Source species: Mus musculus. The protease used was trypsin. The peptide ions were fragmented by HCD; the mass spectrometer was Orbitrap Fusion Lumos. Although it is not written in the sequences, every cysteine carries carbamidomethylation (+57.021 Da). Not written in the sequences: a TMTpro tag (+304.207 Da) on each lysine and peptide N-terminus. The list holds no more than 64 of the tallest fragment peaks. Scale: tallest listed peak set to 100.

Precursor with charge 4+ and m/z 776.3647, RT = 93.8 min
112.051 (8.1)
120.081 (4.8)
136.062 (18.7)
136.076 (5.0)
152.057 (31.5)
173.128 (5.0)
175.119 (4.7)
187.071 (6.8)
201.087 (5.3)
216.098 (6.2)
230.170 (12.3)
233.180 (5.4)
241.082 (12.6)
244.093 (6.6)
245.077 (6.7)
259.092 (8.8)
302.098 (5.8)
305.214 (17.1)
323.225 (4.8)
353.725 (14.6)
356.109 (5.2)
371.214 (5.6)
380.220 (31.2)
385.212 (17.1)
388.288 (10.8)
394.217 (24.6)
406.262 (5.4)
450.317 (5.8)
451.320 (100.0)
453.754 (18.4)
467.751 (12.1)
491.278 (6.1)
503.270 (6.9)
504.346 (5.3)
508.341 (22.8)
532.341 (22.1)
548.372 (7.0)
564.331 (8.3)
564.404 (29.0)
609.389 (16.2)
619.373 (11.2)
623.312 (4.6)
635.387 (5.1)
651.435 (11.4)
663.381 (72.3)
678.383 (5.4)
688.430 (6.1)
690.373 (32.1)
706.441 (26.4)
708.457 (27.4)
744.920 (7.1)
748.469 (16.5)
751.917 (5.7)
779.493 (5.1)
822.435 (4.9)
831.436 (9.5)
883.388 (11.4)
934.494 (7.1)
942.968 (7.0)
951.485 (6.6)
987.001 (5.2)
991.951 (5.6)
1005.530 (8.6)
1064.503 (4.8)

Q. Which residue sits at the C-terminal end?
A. K (lysine).

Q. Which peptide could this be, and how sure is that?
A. TGTGS[Phospho]PFAGNS[Phospho]PAREGEQDAGSLK, probability 98%

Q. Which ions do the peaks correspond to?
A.
451.320: y1
564.404: y2
651.435: y3
708.457: y4
779.493: y5
831.436: y13++
406.262: b1
564.331: b3
883.388: b14++
822.435: y13-H2O++
951.485: y16-H3PO4++
987.001: y17-H3PO4++
690.373: b5-H3PO4
934.494: b7-H3PO4
1005.530: b8-H3PO4
991.951: b17-H3PO4++
216.098: internal GTG
244.093: internal DAG
120.081: imm F
305.214: whole tag